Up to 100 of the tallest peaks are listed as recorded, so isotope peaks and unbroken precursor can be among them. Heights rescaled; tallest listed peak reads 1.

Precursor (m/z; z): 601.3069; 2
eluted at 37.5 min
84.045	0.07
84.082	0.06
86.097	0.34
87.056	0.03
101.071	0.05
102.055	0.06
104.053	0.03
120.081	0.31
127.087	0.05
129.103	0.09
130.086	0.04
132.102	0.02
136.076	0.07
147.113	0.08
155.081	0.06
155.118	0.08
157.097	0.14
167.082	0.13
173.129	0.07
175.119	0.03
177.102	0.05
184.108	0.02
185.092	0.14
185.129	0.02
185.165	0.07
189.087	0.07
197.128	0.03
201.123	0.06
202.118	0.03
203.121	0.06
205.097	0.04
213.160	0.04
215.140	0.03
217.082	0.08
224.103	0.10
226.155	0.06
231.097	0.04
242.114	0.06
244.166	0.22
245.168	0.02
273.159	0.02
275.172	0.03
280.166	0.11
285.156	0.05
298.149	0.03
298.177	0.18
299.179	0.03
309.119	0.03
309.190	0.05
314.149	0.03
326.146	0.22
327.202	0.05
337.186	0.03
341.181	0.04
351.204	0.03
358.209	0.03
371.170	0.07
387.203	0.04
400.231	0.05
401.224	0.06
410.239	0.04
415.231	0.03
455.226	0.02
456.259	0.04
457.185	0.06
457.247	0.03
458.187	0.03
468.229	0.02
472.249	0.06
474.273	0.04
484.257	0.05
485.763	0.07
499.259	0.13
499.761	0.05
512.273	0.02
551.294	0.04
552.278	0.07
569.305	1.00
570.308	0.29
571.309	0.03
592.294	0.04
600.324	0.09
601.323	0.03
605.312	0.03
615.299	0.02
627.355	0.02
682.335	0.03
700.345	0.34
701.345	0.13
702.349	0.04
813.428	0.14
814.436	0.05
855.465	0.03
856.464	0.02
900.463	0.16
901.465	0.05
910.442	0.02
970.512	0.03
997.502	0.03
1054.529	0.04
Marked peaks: 147.113 y1; 244.166 y2; 358.209 y3; 415.231 y4; 472.249 y5; 569.305 y6; 285.156 y6 2+; 700.345 y7; 813.428 y8; 900.463 y9; 499.259 y10 2+; 1054.529 y11; 205.097 b2; 129.103 y1-H2O; 130.086 y1-NH3; 226.155 y2-H2O; 341.181 y3-NH3; 455.226 y5-NH3; 552.278 y6-NH3; 371.170 b4-H2O; 484.257 b5-H2O; 615.299 b6-H2O; 177.102 a2; 127.087 GP-CO internal; 155.081 GP internal; 157.097 PS-CO internal; 167.082 PS-H2O internal; 173.129 SL-CO internal; 185.092 PS internal; 201.123 SL internal; 224.103 GPS-H2O internal; 242.114 GPS internal; 280.166 PSL-H2O internal; 298.177 PSL internal; 326.146 PGGN internal; 84.082 K-NH3 immonium; 86.097 L/I immonium; 87.056 N immonium; 104.053 M immonium; 120.081 F immonium; 245.168 y2 M+1; 299.179 PSL internal M+1; 499.761 y10 2+ M+1; 570.308 y6 M+1; 571.309 y6 M+2; 701.345 y7 M+1; 702.349 y7 M+2; 814.436 y8 M+1; 901.465 y9 M+1
ID: FGPSLMPGGNPK [high, 99%]
Formula: C54H84N14O15S
Theoretical neutral mass: 1200.5961 Da
Intensity explained: 73%
Bond coverage: 11 of 11
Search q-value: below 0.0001
Observed mass: 1200.599 Da
Residues the ladder does not order: none

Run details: The proteins had been digested by trypsin. The data were collected using HCD fragmentation.